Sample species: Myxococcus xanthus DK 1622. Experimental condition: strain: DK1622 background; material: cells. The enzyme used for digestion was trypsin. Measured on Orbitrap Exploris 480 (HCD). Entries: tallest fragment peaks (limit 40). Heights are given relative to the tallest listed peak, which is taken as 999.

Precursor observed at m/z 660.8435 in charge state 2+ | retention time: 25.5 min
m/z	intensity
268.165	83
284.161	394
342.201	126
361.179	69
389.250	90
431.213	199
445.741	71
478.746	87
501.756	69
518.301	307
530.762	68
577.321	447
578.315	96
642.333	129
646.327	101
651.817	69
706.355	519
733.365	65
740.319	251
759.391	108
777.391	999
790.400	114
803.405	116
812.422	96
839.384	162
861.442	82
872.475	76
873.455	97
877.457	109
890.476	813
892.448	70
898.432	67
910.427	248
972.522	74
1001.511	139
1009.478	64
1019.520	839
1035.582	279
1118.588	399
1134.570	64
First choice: TTVELAEGMTLR
Estimated probability: 0.99
Modified residues: none; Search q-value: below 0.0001; Taxon: Myxococcus xanthus; Observed mass: 1319.672 Da
Peak annotations: 284.161 -> b3-H2O+, 342.201 -> internal-VEL, 389.250 -> y3+, 431.213 -> b4+, 445.741 -> y8++, 706.355 -> y6+, 777.391 -> y7+, 873.455 -> y8-NH3+, 890.476 -> y8+, 1001.511 -> y9-H2O+, 1019.520 -> y9+, 1118.588 -> y10+